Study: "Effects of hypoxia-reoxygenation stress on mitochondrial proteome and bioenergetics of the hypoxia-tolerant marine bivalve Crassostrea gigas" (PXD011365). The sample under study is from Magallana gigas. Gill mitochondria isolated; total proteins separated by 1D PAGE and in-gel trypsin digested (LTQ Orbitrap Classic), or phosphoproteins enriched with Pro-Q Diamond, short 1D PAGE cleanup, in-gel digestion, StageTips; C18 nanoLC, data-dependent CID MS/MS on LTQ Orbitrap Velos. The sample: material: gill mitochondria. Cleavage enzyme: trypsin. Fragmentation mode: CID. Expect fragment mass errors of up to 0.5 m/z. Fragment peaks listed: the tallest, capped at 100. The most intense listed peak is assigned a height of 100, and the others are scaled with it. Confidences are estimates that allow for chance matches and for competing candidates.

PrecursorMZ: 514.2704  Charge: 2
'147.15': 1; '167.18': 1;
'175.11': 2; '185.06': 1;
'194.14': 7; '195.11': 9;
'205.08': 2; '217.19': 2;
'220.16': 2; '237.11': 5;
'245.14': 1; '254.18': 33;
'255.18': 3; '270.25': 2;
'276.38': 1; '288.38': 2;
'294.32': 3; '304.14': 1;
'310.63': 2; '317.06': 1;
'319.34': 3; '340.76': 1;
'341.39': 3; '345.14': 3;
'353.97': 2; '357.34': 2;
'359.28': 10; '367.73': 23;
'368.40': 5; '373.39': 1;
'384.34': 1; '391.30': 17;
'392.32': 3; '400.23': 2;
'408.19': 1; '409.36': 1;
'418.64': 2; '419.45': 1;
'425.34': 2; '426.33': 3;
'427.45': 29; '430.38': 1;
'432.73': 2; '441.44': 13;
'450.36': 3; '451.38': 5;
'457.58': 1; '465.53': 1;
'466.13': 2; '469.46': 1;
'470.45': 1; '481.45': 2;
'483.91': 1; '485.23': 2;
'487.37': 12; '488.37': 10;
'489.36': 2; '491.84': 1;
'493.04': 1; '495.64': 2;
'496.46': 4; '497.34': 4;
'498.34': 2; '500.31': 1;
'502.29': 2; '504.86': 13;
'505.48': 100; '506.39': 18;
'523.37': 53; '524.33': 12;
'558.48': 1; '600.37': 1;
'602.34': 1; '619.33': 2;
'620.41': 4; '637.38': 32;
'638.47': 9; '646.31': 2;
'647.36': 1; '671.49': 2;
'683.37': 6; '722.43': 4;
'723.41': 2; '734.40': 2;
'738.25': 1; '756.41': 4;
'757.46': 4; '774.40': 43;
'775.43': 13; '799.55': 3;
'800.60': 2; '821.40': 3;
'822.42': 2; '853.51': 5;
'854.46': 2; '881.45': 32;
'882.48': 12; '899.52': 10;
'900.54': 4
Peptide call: PRPGDNPFK
How sure: 99%
Modified residues: none | Elemental formula: C46H70N14O13 | Calculated mass: 1026.5247 Da | From protein: Guanine nucleotide-binding protein subunit gamma (CGI_10015431, K1QCN7) | Organism: Magallana gigas | Neutral mass: 1026.526 Da | Stretches of unproven order: P1-R2, P3-D5
Assigned peaks: {"b2-NH3": 237.11, "b2": 254.18, "y2": 294.32, "b7(2+)": 367.73, "y3": 391.30, "y3 13C": 392.32, "b8(2+)": 441.44, "p-H2O(2+)": 505.48, "b5": 523.37, "b5 13C": 524.33, "b6-H2O": 619.33, "b6": 637.38, "b6 13C": 638.47, "b7": 734.40, "y7-H2O": 756.41, "y7": 774.40, "y7 13C": 775.43, "a8": 853.51, "b8": 881.45, "b8 13C": 882.48}